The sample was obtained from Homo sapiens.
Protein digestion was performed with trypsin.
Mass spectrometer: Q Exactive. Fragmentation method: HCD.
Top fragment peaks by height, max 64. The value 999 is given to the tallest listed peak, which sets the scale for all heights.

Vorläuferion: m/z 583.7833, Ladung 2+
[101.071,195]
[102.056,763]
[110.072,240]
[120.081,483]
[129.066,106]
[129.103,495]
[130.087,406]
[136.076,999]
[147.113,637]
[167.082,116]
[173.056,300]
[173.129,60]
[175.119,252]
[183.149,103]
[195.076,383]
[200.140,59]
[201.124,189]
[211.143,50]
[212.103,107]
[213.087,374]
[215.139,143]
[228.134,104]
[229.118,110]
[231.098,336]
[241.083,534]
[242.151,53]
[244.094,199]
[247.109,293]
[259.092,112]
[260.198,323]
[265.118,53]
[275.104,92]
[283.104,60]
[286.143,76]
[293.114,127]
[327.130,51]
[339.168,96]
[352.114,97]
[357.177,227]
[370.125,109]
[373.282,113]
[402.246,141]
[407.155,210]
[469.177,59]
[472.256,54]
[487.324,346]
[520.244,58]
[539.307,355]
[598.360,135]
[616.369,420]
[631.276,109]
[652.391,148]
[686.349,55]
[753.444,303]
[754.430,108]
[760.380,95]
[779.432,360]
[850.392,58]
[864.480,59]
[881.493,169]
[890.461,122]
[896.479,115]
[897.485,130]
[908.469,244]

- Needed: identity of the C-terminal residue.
  The residue is lysine (K).

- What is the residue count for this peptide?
  The peptide has 9 residues.

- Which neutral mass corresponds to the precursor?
  The calculation (m/z − 1.00728) × 2 returns 1165.552 Da.

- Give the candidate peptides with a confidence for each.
  EEEYENLLK
Reliability: 99%

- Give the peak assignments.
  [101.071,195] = n/a
[102.056,763] = a1
[110.072,240] = n/a
[120.081,483] = n/a
[129.066,106] = n/a
[129.103,495] = y1-H2O
[130.087,406] = y1-NH3
[136.076,999] = immonium Y
[147.113,637] = y1
[167.082,116] = n/a
[173.056,300] = n/a
[173.129,60] = n/a
[175.119,252] = n/a
[183.149,103] = n/a
[195.076,383] = n/a
[200.140,59] = internal NL-CO
[201.124,189] = n/a
[211.143,50] = n/a
[212.103,107] = n/a
[213.087,374] = n/a
[215.139,143] = n/a
[228.134,104] = internal NL
[229.118,110] = n/a
[231.098,336] = a2
[241.083,534] = b2-H2O
[242.151,53] = n/a
[244.094,199] = internal EN
[247.109,293] = n/a
[259.092,112] = b2
[260.198,323] = y2
[265.118,53] = internal EY-CO
[275.104,92] = internal EY-H2O
[283.104,60] = n/a
[286.143,76] = n/a
[293.114,127] = internal EY
[327.130,51] = n/a
[339.168,96] = internal ENL-H2O
[352.114,97] = n/a
[357.177,227] = internal ENL
[370.125,109] = b3-H2O
[373.282,113] = y3
[402.246,141] = n/a
[407.155,210] = internal YEN
[469.177,59] = n/a
[472.256,54] = n/a
[487.324,346] = y4
[520.244,58] = internal YENL
[539.307,355] = n/a
[598.360,135] = y5-H2O
[616.369,420] = y5
[631.276,109] = n/a
[652.391,148] = n/a
[686.349,55] = n/a
[753.444,303] = n/a
[754.430,108] = n/a
[760.380,95] = n/a
[779.432,360] = y6
[850.392,58] = n/a
[864.480,59] = n/a
[881.493,169] = n/a
[890.461,122] = y7-H2O
[896.479,115] = n/a
[897.485,130] = n/a
[908.469,244] = y7

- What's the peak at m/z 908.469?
  m/z 908.469 is identified as y7, representing the last 7 residues (EYENLLK), charge 1+.

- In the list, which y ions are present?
  y1, y2, y3, y4, y5, y6 and y7.

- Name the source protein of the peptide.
  Desmoplakin (DSP, P15924), residues 252 to 260.